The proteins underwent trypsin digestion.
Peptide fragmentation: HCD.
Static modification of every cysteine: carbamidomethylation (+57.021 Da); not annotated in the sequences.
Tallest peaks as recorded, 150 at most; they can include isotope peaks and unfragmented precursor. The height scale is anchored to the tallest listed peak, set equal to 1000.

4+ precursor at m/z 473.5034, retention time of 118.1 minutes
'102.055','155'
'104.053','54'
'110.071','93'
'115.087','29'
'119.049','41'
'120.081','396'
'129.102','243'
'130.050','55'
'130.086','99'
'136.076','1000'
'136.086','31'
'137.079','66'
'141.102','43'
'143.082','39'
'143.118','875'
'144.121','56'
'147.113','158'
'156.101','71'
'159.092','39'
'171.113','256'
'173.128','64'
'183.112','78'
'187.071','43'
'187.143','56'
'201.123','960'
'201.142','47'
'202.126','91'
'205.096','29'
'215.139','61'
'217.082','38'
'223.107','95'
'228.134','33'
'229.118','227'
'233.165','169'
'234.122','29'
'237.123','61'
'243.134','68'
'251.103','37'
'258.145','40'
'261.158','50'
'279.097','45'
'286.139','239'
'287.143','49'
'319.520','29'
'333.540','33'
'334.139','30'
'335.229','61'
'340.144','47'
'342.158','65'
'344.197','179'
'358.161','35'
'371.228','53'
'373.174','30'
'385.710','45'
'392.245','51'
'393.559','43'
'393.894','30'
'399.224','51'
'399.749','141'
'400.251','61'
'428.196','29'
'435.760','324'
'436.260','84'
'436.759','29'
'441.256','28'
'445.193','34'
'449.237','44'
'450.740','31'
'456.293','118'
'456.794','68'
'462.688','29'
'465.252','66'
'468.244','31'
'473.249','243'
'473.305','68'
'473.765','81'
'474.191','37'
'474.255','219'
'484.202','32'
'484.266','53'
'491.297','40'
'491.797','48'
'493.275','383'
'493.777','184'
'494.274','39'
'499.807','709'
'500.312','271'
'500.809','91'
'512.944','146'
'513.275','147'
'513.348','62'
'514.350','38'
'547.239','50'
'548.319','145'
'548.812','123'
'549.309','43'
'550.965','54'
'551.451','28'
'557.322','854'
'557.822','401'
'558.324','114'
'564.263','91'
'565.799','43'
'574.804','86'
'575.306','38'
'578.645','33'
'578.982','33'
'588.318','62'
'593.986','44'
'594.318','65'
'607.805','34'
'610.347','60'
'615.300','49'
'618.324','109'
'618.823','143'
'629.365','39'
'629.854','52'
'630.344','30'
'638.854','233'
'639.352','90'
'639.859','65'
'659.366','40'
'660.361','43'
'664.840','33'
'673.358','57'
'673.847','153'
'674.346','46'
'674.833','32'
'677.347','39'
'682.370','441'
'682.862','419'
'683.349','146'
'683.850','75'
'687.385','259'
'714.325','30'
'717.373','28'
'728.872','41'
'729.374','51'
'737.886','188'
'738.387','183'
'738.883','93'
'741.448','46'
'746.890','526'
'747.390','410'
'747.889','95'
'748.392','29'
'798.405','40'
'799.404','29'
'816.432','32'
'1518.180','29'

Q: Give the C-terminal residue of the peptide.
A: The residue is lysine (K).

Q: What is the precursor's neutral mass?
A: 1889.984 Da; that is (m/z − 1.00728) times 4.

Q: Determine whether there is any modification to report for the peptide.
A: No, none.

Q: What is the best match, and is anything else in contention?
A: GLDIESYDSLERPLRK 99%

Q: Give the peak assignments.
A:
| m/z | ion |
|---|---|
| 147.113 | y1 |
| 513.348 | y4 |
| 335.229 | y5^2 |
| 399.749 | y6^2 |
| 456.293 | y7^2 |
| 499.807 | y8^2 |
| 333.540 | y8^3 |
| 557.322 | y9^2 |
| 638.854 | y10^2 |
| 682.370 | y11^2 |
| 746.890 | y12^2 |
| 171.113 | b2 |
| 286.139 | b3 |
| 399.224 | b4 |
| 615.300 | b6 |
| 129.102 | y1-H2O |
| 130.086 | y1-NH3 |
| 491.297 | y8-NH3^2 |
| 548.319 | y9-H2O^2 |
| 548.812 | y9-NH3^2 |
| 629.854 | y10-H2O^2 |
| 630.344 | y10-NH3^2 |
| 673.358 | y11-H2O^2 |
| 737.886 | y12-H2O^2 |
| 143.118 | a2 |
| 258.145 | a3 |
| 371.228 | a4 |
| 173.128 | int. SL-CO |
| 183.112 | int. SL-H2O |
| 201.123 | int. SL |
| 215.139 | int. IE-CO |
| 217.082 | int. ES |
| 223.107 | int. SY-CO |
| 229.118 | int. LD |
| 243.134 | int. IE |
| 251.103 | int. SY |
| 279.097 | int. YD |
| 358.161 | int. DIE |
| 445.193 | int. DIES |
| 102.055 | immonium E |
| 136.076 | immonium Y |
| 137.079 | immonium Y isotope |
| 144.121 | a2 isotope |
| 202.126 | int. SL isotope |
| 287.143 | b3 isotope |
| 400.251 | y6^2 isotope |
| 456.794 | y7^2 isotope |
| 491.797 | y8-NH3^2 isotope |
| 500.312 | y8^2 isotope |
| 500.809 | y8^2 2nd isotope |
| 514.350 | y4 isotope |
| 549.309 | y9-NH3^2 isotope |
| 557.822 | y9^2 isotope |
| 558.324 | y9^2 2nd isotope |
| 639.352 | y10^2 isotope |
| 639.859 | y10^2 2nd isotope |
| 738.387 | y12-H2O^2 isotope |
| 738.883 | y12-H2O^2 2nd isotope |
| 747.390 | y12^2 isotope |
| 747.889 | y12^2 2nd isotope |
| 748.392 | y12^2 3rd isotope |

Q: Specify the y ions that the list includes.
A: y1, y4, y5, y6, y7, y8, y9, y10, y11 and y12.

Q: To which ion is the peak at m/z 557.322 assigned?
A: The ion y9^2 accounts for m/z 557.322: the last 9 residues (DSLERPLRK), charge 2+.

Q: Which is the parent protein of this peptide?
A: Inactive tyrosine-protein kinase PEAK1 (PEAK1, Q9H792), residues 1209 to 1224.

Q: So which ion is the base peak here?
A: Identity of m/z 136.076: immonium Y - the immonium ion of tyrosine.